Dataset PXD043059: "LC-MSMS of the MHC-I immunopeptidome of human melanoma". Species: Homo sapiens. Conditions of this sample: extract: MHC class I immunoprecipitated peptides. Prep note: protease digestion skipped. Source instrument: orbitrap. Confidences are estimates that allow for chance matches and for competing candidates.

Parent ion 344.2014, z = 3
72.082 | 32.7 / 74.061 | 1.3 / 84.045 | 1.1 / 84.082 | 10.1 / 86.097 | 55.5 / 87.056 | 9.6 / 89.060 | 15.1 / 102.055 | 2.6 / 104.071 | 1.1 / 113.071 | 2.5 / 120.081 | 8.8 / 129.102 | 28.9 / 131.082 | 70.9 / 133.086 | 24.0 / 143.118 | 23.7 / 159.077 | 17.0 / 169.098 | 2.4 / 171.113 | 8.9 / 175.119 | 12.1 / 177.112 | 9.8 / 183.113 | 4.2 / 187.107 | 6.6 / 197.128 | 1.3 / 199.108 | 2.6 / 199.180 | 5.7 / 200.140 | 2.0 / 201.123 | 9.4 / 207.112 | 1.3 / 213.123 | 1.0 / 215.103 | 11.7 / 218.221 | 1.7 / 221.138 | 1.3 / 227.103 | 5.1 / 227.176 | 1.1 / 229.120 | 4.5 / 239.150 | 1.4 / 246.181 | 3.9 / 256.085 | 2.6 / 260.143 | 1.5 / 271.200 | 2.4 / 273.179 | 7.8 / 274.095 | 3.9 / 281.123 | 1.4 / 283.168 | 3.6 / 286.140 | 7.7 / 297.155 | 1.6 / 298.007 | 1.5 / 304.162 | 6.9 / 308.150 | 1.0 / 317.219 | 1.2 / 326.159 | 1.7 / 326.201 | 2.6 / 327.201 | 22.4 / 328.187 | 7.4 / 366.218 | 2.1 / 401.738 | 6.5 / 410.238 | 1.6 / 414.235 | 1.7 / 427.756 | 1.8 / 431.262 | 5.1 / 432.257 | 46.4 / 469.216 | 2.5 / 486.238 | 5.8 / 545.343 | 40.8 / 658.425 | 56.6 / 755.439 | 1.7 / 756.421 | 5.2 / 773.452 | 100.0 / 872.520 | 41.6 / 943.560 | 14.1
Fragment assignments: 175.119 [y1 +R] | 304.162 [y2 +E] | 432.257 [y3 +K] | 545.343 [y4 +I] | 658.425 [y5 +L] | 773.452 [y6 +D] | 872.520 [y7 +V] | 943.560 [y8 +A] | 159.077 [b2 +SA] | 755.439 [y6-H2O] | 756.421 [y6-NH3] | 427.756 [y7-H2O²⁺] | 131.082 [a2] | 143.118 [int AV-CO] | 171.113 [int AV] | 187.107 [int VD-CO] | 199.180 [int LI-CO] | 201.123 [int DL-CO] | 215.103 [int VD] | 227.176 [int LI] | 229.120 [int DL] | 286.140 [int AVD] | 328.187 [int VDL] | 72.082 [V immonium] | 84.045 [E-H2O immonium] | 84.082 [K-NH3 immonium] | 86.097 [L/I immonium] | 102.055 [E immonium]
Best candidate: SAVDLIKER
How sure: 0.99
Modifications: none
Calculated mass: 1029.5819 Da
Share of listed intensity explained: 74%
Cleavages seen: 8 of 8
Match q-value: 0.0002
Protein: Mitochondrial fission regulator 1 (MTFR1, Q15390)
Protein positions: 206-214
Organism: Homo sapiens
Observed mass: 1029.582 Da
Residues whose order the peaks leave open: none